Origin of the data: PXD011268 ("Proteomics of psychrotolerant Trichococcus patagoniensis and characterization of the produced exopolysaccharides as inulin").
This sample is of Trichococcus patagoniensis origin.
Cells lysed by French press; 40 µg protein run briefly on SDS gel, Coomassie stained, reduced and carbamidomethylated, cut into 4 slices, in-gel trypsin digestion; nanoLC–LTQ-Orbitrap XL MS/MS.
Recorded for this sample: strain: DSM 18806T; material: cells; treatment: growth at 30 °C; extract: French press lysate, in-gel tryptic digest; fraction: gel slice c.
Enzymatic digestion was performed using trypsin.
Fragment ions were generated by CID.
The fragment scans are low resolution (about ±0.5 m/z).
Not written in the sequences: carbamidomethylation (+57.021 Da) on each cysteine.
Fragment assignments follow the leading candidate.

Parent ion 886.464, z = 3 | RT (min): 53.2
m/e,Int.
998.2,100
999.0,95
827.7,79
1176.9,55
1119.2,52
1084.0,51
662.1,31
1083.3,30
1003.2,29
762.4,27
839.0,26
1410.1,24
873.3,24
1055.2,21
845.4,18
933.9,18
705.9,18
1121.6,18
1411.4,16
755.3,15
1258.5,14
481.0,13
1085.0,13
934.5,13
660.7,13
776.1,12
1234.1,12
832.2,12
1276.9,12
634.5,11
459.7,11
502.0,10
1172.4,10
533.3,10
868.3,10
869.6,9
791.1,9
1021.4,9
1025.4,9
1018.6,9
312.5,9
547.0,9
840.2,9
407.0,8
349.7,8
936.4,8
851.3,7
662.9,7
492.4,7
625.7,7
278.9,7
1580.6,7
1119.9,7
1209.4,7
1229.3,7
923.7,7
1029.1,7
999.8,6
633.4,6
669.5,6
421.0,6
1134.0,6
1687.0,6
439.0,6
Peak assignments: 776.1 (y7), 873.3 (y8 +P), 705.9 (y13^2), 762.4 (y14^2 +I), 827.7 (y15^2 +M), 933.9 (y17^2 +VI), 998.2 (y18^2 +E), 1055.2 (y19^2 +I), 1084.0 (y20^2 +G), 1119.2 (y21^2 +A), 1176.9 (y22^2 +D), 1258.5 (y23^2 +Y), 839.0 (y23^3), 421.0 (b4), 662.1 (b7 +AGI), 791.1 (b8 +E), 1003.2 (b10 +VI)
Best match: AAYDAGIEVIMIPDLIVPDDEAKAK [99%]
Mods: none; Calculated mass: 2656.3670 Da; Matched intensity: 50%; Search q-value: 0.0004; Protein match: HAD superfamily hydrolase (TIGR01509 family)/HAD superfamily hydrolase (TIGR01549 family) (C8U37_101150, A0A2T5IR54); Location: 177-201; Species: Trichococcus patagoniensis; Stretches of unproven order: V9-I10, P13-V17, D19-K25